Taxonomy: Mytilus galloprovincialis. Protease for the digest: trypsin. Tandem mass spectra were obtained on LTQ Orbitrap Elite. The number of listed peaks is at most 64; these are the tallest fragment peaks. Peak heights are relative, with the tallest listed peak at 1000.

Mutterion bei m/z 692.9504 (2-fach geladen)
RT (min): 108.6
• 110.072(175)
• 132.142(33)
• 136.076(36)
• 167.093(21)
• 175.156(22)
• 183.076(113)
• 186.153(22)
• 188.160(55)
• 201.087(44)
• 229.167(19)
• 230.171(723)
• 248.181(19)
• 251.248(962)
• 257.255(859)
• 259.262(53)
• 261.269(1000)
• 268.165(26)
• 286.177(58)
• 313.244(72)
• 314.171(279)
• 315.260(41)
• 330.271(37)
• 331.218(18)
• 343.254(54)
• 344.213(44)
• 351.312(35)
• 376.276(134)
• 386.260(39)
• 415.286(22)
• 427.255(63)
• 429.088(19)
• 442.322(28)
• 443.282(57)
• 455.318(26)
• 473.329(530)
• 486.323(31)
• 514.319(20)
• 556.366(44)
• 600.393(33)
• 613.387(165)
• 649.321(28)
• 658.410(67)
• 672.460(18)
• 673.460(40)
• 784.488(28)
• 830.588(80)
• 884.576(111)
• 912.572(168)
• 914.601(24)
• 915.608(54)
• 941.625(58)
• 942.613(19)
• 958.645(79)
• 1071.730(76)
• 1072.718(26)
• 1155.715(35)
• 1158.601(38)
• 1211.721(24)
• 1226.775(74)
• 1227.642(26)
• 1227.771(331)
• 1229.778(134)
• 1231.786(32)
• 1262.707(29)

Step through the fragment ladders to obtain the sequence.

For the precursor at m/z 692.9504 in charge state 2+, the neutral mass is 1383.886 Da.

Reading the y ions from the C-terminus, with water plus a proton (19.018) as the start:
y1 376.276: +357.258 = K(+229.16)
y2 473.329: +97.053 = P
y3 830.588: +357.259 = K(+229.16)
y4 958.645: +128.057 = Q
y5 1071.730: +113.085 = L/I
Step from the last y ion to MH+: 313.16 = residues left unassigned

Stepping through the b ions from the N-terminus, beginning from a proton (1.007):
b2 201.087: +200.080 = maybe A + E; order not shown
b3 314.171: +113.084 = L/I
b4 427.255: +113.084 = L/I
b6 912.572: +485.317 = maybe K(+229.16) + Q; order not shown
Step from the final b ion to the whole peptide (MH+ - H2O): 454.31 = maybe K(+229.16) + P; order not shown

Sequence with mass gaps: [gap 200.080]LLQK(+229.16)PK(+229.16). L = Leu or Ile.

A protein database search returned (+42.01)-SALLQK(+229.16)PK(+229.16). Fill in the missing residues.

(+42.01)-SA weighs 200.080, for the gap of 200.080.
Total: 1383.886 Da calculated, 1383.886 Da from the precursor.

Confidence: 99%
Fragment annotation: 183.08 b2-H2O; 201.09 b2; 230.17 cleaved tag; 286.18 a3; 314.17 b3; 376.28 y1; 427.26 b4; 455.32 y2-H2O; 473.33 y2; 830.59 y3; 884.58 a6; 912.57 b6; 941.63 y4-NH3; 958.65 y4; 1071.73 y5